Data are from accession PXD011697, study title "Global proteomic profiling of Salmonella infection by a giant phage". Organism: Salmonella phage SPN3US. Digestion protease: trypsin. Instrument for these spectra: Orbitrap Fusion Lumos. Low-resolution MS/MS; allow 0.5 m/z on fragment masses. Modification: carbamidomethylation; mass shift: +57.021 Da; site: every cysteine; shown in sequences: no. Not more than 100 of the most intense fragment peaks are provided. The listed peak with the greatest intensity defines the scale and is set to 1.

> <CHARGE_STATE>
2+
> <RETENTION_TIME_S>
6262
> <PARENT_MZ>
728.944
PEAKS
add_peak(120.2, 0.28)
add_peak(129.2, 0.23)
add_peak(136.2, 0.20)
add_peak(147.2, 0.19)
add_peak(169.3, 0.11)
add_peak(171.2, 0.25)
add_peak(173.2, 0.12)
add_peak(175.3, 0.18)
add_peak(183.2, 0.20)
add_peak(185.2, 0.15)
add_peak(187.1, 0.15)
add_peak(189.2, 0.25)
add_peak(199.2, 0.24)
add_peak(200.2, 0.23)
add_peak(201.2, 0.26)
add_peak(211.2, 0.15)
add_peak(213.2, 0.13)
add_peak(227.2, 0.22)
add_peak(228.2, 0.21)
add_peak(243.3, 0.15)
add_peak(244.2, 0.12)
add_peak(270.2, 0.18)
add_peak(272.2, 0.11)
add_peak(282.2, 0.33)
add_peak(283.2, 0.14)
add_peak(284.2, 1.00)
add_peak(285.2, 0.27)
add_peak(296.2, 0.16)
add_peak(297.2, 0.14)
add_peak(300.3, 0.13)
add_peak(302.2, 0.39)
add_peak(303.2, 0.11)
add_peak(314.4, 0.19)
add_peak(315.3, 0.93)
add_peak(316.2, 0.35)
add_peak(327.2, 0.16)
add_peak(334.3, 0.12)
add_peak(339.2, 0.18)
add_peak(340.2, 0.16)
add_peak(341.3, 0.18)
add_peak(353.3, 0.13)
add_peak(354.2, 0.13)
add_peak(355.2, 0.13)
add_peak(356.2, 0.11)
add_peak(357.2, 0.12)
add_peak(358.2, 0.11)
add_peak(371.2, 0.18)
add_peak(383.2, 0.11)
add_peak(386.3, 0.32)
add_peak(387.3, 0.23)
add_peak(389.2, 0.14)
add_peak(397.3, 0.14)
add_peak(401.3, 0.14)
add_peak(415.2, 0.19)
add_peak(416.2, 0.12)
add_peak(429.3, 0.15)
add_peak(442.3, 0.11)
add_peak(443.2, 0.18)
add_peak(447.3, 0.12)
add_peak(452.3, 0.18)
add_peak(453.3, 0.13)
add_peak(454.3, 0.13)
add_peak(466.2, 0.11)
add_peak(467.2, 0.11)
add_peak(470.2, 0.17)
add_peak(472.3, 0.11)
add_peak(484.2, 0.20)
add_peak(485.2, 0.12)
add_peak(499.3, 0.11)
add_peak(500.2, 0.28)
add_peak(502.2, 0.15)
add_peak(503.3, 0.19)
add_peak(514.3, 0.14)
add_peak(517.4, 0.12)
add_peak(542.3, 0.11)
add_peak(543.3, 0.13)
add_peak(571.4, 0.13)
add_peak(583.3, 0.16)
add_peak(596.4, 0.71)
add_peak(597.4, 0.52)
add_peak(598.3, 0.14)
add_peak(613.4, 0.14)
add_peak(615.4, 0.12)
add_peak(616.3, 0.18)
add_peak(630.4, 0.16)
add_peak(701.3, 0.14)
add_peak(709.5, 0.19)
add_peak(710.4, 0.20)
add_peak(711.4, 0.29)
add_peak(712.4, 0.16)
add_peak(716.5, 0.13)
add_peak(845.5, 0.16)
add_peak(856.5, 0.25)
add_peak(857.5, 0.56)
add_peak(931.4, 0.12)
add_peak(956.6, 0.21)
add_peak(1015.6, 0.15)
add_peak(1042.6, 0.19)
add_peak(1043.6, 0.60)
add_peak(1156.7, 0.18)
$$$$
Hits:
  TSLLSVFLPLAPAK, probability 0.99
Explained intensity: 31% | Source protein: Putative SMC domain-containing protein (SPN3US_0186, G5DES9) | Species: Salmonella phage
Marked peaks:
| m/z | ion |
|---|---|
| 284.2 | b3-H2O |
| 315.3 | y3 |
| 596.4 | y6 |
| 302.2 | b3 |
| 386.3 | y4 |
| 120.2 | F immonium |
| 201.2 | y2-NH3 |
| 856.5 | y8 |
| 189.2 | b2 |
| 171.2 | b2-H2O |
| 129.2 | y1-H2O |
| 484.2 | b5-H2O |
| 1042.6 | y10 |
| 415.2 | b4 |
| 709.5 | y7 |
| 147.2 | y1 |
| 583.3 | b6-H2O |
| 502.2 | b5 |
| 397.3 | b4-H2O |
| 499.3 | y5 |